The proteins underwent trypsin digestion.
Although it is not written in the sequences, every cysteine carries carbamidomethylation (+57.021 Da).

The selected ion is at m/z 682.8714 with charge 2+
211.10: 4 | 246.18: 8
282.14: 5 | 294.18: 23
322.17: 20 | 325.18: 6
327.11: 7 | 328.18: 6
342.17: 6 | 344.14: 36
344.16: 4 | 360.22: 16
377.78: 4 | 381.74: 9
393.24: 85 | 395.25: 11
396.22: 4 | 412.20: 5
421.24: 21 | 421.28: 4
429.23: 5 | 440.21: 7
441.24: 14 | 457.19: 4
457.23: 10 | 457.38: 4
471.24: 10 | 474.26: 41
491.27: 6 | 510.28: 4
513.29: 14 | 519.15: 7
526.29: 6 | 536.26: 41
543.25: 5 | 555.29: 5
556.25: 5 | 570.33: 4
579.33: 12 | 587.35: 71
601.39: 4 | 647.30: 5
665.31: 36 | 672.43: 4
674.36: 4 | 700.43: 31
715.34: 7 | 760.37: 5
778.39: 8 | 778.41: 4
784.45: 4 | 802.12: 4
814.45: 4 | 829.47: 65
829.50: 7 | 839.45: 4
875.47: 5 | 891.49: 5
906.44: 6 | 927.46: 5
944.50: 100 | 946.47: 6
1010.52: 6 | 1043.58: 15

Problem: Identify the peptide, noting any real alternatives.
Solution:
#1 [Gln->pyro-Glu]-QPIVDEIINNVK, high, 99%

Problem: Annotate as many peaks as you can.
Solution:
246.18  y2
294.18  a3
322.17  b3
328.18  internal-IVD
344.14  internal-VDE
360.22  y3
393.24  a4
421.24  b4
441.24  internal-INNV
457.23  y4-NH3
474.26  y4
513.29  y9-H2O^2
536.26  b5
570.33  y5-NH3
587.35  y5
647.30  b6-H2O
665.31  b6
674.36  prec-NH3^2
700.43  y6
760.37  b7-H2O
778.41  b7
829.47  y7
891.49  b8
927.46  y8-NH3
944.50  y8
1043.58  y9

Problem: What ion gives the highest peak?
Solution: The m/z 944.50 peak is y8, meaning the last 8 residues (DEIINNVK), charge 1+.

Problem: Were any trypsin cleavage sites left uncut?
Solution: The peptide contains none.